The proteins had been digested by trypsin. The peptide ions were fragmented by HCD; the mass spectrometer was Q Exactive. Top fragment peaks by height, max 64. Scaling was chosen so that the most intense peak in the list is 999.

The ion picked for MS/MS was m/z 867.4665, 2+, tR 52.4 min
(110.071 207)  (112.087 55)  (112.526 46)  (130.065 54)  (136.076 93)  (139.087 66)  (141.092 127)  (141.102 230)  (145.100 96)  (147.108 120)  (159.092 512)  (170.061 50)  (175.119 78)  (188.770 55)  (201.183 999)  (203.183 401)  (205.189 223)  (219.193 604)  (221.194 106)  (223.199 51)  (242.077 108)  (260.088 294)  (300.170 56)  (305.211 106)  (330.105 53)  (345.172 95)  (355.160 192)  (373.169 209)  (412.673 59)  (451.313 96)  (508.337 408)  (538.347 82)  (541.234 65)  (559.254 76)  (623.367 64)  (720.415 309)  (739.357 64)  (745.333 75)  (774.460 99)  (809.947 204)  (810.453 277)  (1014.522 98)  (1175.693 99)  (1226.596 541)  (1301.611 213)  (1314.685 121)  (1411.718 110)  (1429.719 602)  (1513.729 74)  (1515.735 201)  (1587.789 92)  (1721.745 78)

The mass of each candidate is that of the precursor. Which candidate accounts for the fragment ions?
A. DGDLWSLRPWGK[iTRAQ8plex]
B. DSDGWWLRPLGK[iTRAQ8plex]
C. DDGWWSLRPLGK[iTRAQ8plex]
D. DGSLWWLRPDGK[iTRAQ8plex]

(D)
b and y ions matched: 4 for A, 4 for B, 4 for C and 12 for D.

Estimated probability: 99%
Marked peaks:
112.087	imm. R-NH3
159.092	imm. W
242.077	b3-H2O+
260.088	b3+
305.211	cleaved tag
355.160	b4-H2O+
373.169	b4+
451.313	y1+
508.337	y2+
541.234	b5-H2O+
559.254	b5+
623.367	y3+
720.415	y4+
745.333	b6+
809.947	y11++
810.453	y11++ iso1
1014.522	b8+
1175.693	y7+
1226.596	b10+